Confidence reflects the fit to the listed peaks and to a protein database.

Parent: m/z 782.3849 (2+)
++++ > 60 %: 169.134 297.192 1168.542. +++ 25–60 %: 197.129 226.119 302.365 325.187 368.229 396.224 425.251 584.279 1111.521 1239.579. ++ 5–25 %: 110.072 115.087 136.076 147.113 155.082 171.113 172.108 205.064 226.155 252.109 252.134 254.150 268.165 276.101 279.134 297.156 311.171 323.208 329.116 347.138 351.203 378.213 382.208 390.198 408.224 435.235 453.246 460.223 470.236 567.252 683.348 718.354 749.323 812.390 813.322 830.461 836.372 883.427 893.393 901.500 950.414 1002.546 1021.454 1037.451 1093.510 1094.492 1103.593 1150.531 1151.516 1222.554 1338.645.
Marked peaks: y4 470.24, y5 584.28, y6 683.35, y7 812.39, y8 883.43, y10 1111.52, y11 1168.54, y12 1239.58, y13 1338.65, y14++ 718.35, b3 226.12, b4 325.19, b5 396.22, b6 453.25, y5-NH3 567.25, y10-H2O 1093.51, y10-NH3 1094.49, y11-H2O 1150.53, y11-NH3 1151.52, y12-NH3 1222.55, b5-H2O 378.21, b6-H2O 435.24, a4 297.19, a5 368.23, a6 425.25, int GP 155.08, int PV-CO 169.13, int VA 171.11, int PV 197.13, int NH 252.11, int GPV 254.15, int PVA 268.17, H immonium 110.07
Plausible peptides: {"AGPVAGPMAEVNHNSL": "very high"}
Modifications: none; Molecular formula: C66H106N20O22S; Calculated monoisotopic mass: 1562.7511 Da; Explained intensity: 74%; Neutral mass: 1562.755 Da

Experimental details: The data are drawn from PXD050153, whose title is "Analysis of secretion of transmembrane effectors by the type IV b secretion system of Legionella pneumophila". The biological material was derived from Legionella pneumophila. Enzyme used for proteolysis: trypsin. MS/MS on Q Exactive, fragmentation by HCD.